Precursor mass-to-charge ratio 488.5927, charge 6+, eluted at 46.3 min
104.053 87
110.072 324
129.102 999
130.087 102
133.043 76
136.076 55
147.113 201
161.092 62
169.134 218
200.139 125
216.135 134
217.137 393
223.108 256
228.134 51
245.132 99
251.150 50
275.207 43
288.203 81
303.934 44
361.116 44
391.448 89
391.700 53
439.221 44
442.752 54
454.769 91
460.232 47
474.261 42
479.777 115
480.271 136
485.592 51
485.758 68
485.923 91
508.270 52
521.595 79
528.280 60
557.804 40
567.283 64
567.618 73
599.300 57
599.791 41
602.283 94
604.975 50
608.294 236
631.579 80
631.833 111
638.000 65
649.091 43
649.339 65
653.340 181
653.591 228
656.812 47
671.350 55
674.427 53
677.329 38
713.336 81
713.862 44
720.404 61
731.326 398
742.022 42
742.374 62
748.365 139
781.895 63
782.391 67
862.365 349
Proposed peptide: SKTSNRPLMVIHHLDEC(+57.02)PHSQALKK, 99%
Molecular formula: C125H208N40O37S2; Monoisotopic mass: 2925.5066 Da; Error: +2.0 ppm; Bond coverage: 12 of 24; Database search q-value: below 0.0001; Protein's organism: Mus musculus; Neutral mass: 2925.513 Da
Interpreted peaks:
147.113  y(1)
275.207  y(2)
674.427  y(6)
454.769  y(8)++
599.300  y(10)++
656.812  y(11)++
781.895  y(13)++
521.595  y(13)+++
567.283  y(14)+++
604.975  y(15)+++
638.000  y(16)+++
216.135  b(2)
442.752  b(8)++
508.270  b(9)++
557.804  b(10)++
129.102  y(1)-H2O
130.087  y(1)-NH3
485.592  prec-H2O^6
485.758  prec-NH3^6
104.053  immonium M
110.072  immonium H
133.043  immonium C(cam)
485.923  prec-NH3^6 isotope
567.618  y(14)+++ isotope
782.391  y(13)++ isotope
Another precursor seems to contribute: IMEYYEK (2+), giving b(2) 245.132, y(3) 439.221, y(4) 602.283, y(5) 731.326, y(6) 862.365

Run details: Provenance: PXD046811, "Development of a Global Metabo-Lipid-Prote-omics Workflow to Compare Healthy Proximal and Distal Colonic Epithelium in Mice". This sample is of Mus musculus origin. Digestion: trypsin. Acquired on Q Exactive HF-X with HCD.